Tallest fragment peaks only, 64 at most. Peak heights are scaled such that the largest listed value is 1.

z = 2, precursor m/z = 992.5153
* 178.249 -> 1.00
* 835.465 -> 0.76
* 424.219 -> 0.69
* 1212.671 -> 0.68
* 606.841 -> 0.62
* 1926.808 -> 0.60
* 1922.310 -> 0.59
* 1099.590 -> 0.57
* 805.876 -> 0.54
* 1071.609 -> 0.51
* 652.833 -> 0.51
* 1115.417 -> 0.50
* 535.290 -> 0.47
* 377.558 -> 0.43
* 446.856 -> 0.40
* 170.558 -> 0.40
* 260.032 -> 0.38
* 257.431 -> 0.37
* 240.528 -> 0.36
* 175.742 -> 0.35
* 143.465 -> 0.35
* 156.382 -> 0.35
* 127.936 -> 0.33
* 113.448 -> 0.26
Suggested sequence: KGLTQHTYGILYNANYK
Estimated probability: 0.60
Alternatives: none found
Precursor neutral mass: 1983.016 Da
What each peak is:
* 178.249 -> 1.00 <n/a>
* 835.465 -> 0.76 <n/a>
* 424.219 -> 0.69 <y3+>
* 1212.671 -> 0.68 <b11+>
* 606.841 -> 0.62 <b11++>
* 1926.808 -> 0.60 <n/a>
* 1922.310 -> 0.59 <n/a>
* 1099.590 -> 0.57 <b10+>
* 805.876 -> 0.54 <n/a>
* 1071.609 -> 0.51 <n/a>
* 652.833 -> 0.51 <n/a>
* 1115.417 -> 0.50 <n/a>
* 535.290 -> 0.47 <n/a>
* 377.558 -> 0.43 <n/a>
* 446.856 -> 0.40 <n/a>
* 170.558 -> 0.40 <n/a>
* 260.032 -> 0.38 <n/a>
* 257.431 -> 0.37 <n/a>
* 240.528 -> 0.36 <n/a>
* 175.742 -> 0.35 <n/a>
* 143.465 -> 0.35 <n/a>
* 156.382 -> 0.35 <n/a>
* 127.936 -> 0.33 <n/a>
* 113.448 -> 0.26 <n/a>

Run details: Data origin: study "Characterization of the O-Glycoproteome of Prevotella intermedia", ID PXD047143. Taxon: Prevotella intermedia ATCC 25611 = DSM 20706. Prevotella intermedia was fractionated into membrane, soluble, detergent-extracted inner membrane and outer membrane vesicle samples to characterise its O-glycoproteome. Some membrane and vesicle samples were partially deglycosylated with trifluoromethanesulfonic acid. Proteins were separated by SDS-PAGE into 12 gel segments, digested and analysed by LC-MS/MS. Sample conditions: strain: ATCC 25611. The peptides result from digestion with trypsin. These spectra were measured on Orbitrap Fusion Lumos.